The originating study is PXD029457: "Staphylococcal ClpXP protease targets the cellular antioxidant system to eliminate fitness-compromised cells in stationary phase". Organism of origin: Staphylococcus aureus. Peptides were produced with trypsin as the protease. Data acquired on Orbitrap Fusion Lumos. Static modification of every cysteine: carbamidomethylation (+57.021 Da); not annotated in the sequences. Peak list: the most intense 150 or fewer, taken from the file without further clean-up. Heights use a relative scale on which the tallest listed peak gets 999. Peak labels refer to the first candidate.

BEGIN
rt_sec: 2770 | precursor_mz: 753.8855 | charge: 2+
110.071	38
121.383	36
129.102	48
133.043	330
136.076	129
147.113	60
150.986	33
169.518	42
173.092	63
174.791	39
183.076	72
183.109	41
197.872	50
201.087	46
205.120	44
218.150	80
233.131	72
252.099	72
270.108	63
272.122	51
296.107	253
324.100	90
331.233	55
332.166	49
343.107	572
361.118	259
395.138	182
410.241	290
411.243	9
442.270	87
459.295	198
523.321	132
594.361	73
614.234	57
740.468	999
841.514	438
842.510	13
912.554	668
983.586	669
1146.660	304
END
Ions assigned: y1 (147.11), y2 (218.15), y3 (331.23), y4 (459.30), y7 (740.47), y8 (841.51), y9 (912.55), y10 (983.59), y11 (1146.66), b2 (201.09), b3 (361.12), y1-H2O (129.10), y4-NH3 (442.27), b2-H2O (183.08), b3-H2O (343.11), a2 (173.09), internal-CY-CO (296.11), internal-CY (324.10), internal-ACY (395.14), internal-PAIQ (410.24), internal-PAIQL (523.32), internal-PAIQLA (594.36), imm. C(cam) (133.04), imm. Y (136.08), internal-PAIQ isotope (411.24), y8 isotope (842.51)
Possible sequences:
* EACYAATPAIQLAK (0.99)
Modifications: only the fixed ones
Elemental formula: C66H107N17O21S
Calculated monoisotopic mass: 1505.7548 Da
Precursor error: +1.1 ppm
Cleavages seen: 10 of 13
Precursor neutral mass: 1505.756 Da